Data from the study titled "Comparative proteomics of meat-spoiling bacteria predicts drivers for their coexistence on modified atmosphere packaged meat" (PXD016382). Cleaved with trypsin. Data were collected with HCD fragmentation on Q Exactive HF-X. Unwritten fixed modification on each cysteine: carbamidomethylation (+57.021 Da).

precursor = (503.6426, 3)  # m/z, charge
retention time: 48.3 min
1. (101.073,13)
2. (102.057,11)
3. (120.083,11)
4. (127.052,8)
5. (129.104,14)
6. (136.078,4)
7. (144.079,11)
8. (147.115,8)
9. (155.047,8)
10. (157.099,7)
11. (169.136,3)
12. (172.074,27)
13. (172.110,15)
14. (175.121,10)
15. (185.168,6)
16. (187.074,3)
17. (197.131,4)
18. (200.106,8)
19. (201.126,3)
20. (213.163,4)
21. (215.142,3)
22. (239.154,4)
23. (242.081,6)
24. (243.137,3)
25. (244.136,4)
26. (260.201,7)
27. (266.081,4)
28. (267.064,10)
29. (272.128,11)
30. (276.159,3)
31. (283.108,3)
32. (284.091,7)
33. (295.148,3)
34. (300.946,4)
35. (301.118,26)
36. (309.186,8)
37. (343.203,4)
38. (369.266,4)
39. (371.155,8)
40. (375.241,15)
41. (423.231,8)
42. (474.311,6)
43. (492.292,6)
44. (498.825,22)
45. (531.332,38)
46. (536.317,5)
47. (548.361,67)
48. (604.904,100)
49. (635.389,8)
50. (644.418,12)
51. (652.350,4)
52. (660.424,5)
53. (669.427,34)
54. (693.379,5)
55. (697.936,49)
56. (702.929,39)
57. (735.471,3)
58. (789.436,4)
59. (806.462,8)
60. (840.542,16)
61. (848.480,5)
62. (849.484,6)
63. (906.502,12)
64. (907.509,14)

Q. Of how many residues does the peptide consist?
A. It has 14 residues.

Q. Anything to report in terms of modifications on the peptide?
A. No, none to report.

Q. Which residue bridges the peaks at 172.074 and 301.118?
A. Gap 129.044: glutamate (E), residue mass 129.043.

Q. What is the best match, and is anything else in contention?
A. NGEIVRPVLGVSLR (99%)

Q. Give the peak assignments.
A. [(175.121, "y1 +R"), (375.241, "y3 +SL"), (474.311, "y4 +V"), (531.332, "y5 +G"), (644.418, "y6 +L"), (840.542, "y8 +PV"), (498.825, "y9++ +R"), (548.361, "y10++ +V"), (604.904, "y11++ +I"), (669.427, "y12++ +E"), (697.936, "y13++ +G"), (172.074, "b2 +NG"), (301.118, "b3 +E"), (660.424, "y12-H2O++"), (155.047, "b2-NH3"), (283.108, "b3-H2O"), (284.091, "b3-NH3"), (652.350, "b6-NH3"), (848.480, "b8-NH3"), (144.079, "a2"), (169.136, "internal PV-CO"), (185.168, "internal IV-CO"), (187.074, "internal GE"), (197.131, "internal PV"), (201.126, "internal SL"), (213.163, "internal IV"), (215.142, "internal EI-CO"), (243.137, "internal EI"), (369.266, "internal IVR"), (102.057, "imm E")]
Likely co-fragmented peptide: VGDVVLFEK, 2+, precursor 503.29. Ions: y1 147.115, b2 157.099, b3 272.128, y2 276.159, y3 423.231, y4 536.317, y5 635.389, y7 849.484, y8 906.502